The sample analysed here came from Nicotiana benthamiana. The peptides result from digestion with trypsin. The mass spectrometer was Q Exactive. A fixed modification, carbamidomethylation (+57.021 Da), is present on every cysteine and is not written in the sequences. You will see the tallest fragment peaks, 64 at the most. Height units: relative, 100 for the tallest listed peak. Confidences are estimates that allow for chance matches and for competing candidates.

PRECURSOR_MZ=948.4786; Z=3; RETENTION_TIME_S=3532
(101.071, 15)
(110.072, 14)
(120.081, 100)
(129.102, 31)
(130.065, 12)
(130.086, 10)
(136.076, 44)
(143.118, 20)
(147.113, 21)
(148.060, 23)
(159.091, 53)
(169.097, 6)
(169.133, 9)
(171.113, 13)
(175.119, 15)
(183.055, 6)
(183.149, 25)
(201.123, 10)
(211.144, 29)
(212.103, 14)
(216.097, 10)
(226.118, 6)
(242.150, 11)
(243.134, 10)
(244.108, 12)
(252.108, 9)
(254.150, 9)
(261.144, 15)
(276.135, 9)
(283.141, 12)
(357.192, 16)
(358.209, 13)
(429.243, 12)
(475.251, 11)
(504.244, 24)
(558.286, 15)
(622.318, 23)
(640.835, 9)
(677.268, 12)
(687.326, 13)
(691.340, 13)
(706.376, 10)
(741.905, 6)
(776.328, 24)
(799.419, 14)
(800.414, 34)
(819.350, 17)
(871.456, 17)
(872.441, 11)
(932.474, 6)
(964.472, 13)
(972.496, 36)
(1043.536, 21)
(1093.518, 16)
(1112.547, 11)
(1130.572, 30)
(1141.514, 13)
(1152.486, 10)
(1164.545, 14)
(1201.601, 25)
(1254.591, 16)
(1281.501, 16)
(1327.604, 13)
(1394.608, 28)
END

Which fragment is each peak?
147.113 -> y1 +K, 358.209 -> y4 +GGP, 429.243 -> y5 +A, 558.286 -> y6 +E, 687.326 -> y7 +E, 800.414 -> y8 +I, 871.456 -> y9 +A, 972.496 -> y10 +T, 1043.536 -> y11 +A, 1130.572 -> y12 +S, 1201.601 -> y13 +A, 691.340 -> b6, 1141.514 -> b10, 1254.591 -> b11 +L, 129.102 -> y1-H2O, 130.086 -> y1-NH3, 1112.547 -> y12-H2O, 226.118 -> b2-H2O, 212.103 -> internal-GGP, 283.141 -> internal-AGGP, 504.244 -> internal-DLFQ, 101.071 -> imm(Q), 120.081 -> imm(F), 136.076 -> imm(Y)

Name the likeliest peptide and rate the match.
DKYANVTYADLFQLASATAIEEAGGPK (secure)